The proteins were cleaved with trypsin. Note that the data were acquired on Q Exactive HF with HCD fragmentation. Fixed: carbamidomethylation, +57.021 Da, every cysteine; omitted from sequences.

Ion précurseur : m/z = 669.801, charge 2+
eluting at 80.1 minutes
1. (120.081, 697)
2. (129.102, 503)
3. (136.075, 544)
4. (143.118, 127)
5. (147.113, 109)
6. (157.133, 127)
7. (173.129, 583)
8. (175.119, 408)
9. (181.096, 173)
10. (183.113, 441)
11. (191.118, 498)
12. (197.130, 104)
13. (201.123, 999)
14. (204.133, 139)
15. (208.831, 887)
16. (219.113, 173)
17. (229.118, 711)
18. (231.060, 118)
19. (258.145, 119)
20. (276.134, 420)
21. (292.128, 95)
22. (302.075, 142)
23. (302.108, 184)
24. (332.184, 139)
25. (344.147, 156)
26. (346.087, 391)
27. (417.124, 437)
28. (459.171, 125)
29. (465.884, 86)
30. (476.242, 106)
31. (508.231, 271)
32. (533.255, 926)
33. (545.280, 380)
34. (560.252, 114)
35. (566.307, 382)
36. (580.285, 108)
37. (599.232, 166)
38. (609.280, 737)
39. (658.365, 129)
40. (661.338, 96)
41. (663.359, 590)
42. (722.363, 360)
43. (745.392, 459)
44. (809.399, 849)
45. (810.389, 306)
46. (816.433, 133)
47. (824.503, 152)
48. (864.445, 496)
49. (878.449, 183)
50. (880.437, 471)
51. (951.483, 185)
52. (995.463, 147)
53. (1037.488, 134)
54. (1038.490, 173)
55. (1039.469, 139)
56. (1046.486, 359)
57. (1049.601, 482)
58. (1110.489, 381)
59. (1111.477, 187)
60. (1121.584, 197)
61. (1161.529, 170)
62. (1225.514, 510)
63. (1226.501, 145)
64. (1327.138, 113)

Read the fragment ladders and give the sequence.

The neutral mass of the precursor (m/z 669.801, 2+) is 1337.587 Da.

Here is the y series, read from the C-terminus and starting from water plus a proton (19.018):
y1 175.119: +156.101 = R
y3 508.231: +333.112 = a mass that would fit M(+15.99) + W
y4 609.280: +101.049 = T
y5 722.363: +113.083 = L/I
y6 809.399: +87.036 = S
y7 880.437: +71.038 = A
y8 995.463: +115.026 = D
y9 1110.489: +115.026 = D
y10 1225.514: +115.025 = D
From: last y ion; to: whole peptide (MH+); difference: 113.08 = L/I

Reading the b ions from the N-terminus, with a proton (1.007) as the start:
b2 229.118: +228.111 = a mass that would fit D + L/I, or E + V, or M + P
b3 344.147: +115.029 = D
b4 459.171: +115.024 = D

Together the steps give LDDDASLT<gap 333.112>R, with each open stretch written as its mass. Leu and Ile weigh the same, so both are written L.

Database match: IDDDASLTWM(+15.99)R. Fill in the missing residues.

- WM(+15.99): calculated 333.115, observed 333.112
The peptide's calculated mass is 1337.592 Da.

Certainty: 98%
Interpreted peaks: 201.123: a2 | 809.399: y6 | 609.280: y4 | 229.118: b2 | 1225.514: y10 | 880.437: y7 | 417.124: internal DDDA | 175.119: y1 | 346.087: internal DDD | 1110.489: y9 | 545.280: y4-CH4SO | 722.363: y5 | 1046.486: y9-CH4SO | 508.231: y3 | 599.232: b6-H2O | 344.147: b3 | 995.463: y8 | 816.433: y7-CH4SO | 658.365: y5-CH4SO | 459.171: b4
Likely also present: AFGLSPEYLSQK (2+, m/z 670.35): 147.113: y1 | 219.113: b2 | 276.134: b3 | 864.445: y7 | 951.483: y8 | 1121.584: y10